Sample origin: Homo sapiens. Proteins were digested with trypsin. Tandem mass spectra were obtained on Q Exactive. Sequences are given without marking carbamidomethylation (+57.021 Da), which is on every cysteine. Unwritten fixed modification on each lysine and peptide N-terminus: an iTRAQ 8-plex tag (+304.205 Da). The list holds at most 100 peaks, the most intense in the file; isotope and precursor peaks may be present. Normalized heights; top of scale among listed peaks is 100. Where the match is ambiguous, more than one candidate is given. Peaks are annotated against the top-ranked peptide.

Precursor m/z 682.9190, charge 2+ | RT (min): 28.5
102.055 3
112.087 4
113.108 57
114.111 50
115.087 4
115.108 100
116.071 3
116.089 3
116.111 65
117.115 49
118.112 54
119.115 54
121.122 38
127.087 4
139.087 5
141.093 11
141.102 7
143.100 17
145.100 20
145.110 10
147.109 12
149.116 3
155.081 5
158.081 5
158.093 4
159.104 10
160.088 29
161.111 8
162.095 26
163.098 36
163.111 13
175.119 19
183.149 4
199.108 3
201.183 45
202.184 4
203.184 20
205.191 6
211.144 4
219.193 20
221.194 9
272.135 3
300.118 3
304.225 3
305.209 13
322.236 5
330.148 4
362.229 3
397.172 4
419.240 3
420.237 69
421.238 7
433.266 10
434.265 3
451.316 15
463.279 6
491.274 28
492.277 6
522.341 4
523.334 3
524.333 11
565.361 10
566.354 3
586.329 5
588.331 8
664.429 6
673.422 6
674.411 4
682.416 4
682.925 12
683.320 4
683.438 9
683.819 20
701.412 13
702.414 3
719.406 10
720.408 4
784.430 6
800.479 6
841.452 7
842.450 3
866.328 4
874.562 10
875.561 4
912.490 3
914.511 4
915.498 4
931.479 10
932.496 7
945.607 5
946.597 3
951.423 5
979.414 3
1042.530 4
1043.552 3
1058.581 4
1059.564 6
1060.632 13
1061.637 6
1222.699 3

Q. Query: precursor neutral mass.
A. The expression (m/z − 1.00728) × 2 evaluates to 1363.823 Da.

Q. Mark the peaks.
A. 451.32 y(1) +K, 565.36 y(2) +N, 664.43 y(3) +V, 874.56 y(5) +PI, 945.61 y(6) +A, 420.24 b(1) +D, 491.27 b(2) +A, 588.33 b(3) +P, 701.41 b(4) +I, 800.48 b(5) +V, 914.51 b(6) +N, 463.28 a(2), 674.41 prec-NH3++, 305.21 whole tag, 113.11 reporter, 114.11 reporter, 115.11 reporter, 116.11 reporter, 117.12 reporter, 118.11 reporter, 119.12 reporter, 121.12 reporter, 421.24 b(1) isotope, 492.28 b(2) isotope, 702.41 b(4) isotope, 875.56 y(5) isotope

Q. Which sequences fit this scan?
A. DAPIVNK (0.99)

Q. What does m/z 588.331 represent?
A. m/z 588.331 = b(3); the first 3 residues (DAP), charge 1+.

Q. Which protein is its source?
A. Fibronectin (FN1, P02751), residues 1163 to 1169.